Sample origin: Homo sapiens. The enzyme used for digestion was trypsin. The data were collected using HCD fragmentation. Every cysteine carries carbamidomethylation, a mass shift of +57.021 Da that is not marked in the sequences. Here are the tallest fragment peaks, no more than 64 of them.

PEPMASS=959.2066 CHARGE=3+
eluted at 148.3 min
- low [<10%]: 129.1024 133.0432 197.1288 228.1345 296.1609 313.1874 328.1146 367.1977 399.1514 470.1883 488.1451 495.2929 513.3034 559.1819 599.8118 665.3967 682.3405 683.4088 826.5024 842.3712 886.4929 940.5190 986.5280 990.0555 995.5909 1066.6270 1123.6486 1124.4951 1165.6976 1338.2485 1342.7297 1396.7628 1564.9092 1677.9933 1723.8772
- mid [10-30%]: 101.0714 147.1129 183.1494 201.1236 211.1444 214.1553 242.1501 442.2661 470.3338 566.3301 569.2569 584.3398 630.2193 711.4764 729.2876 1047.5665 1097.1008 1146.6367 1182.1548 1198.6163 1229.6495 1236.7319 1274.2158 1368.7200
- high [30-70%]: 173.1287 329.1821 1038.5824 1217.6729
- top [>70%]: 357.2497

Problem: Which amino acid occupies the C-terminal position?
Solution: K, that is, lysine.

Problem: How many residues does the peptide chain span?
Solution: It contains 27 residues.

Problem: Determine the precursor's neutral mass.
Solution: Applying (m/z − 1.00728) × 3 yields 2874.598 Da.

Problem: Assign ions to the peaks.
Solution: 147.11 y1 +K, 357.25 y3 +PI, 470.33 y4 +I, 711.48 y7 +AAV, 826.50 y8 +D, 1038.58 y10 +PD, 1198.62 y11 +C, 599.81 y11 2+, 1368.72 y13 +GI, 940.52 y17 2+, 990.06 y18 2+ +V, 1047.57 y19 2+ +D, 1097.10 y20 2+ +V, 1146.64 y21 2+ +V, 1182.15 y22 2+ +A, 1217.67 y23 2+ +A, 1274.22 y24 2+ +I, 1338.25 y25 2+ +Q, 201.12 b2 +TV, 329.18 b3 +Q, 442.27 b4 +I, 513.30 b5 +A, 584.34 b6 +A, 683.41 b7 +V, 1564.91 b15, 1677.99 b16 +I, 129.10 y1-H2O, 495.29 b5-H2O, 566.33 b6-H2O, 665.40 b7-H2O, 173.13 a2, 183.15 IP-CO internal, 211.14 IP internal, 214.16 QI-CO internal, 228.13 VQ internal, 242.15 QI internal, 313.19 QIA internal, 328.11 PDD internal, 399.15 PDDA internal, 470.19 PDDAA internal, 488.15 CPDD internal, 569.26 PDDAAV internal, 101.07 imm. Q, 133.04 imm. C(cam)

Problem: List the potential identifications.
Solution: TVQIAAVVDVIRELGICPDDAAVIPIK
Match confidence: 99%
Probable second peptide in the scan: GRYCMQLSQIQGLIGSVEEQLAQLR (3+), giving 986.53 y8, 1124.50 b9, 1229.65 y11, 1342.73 y12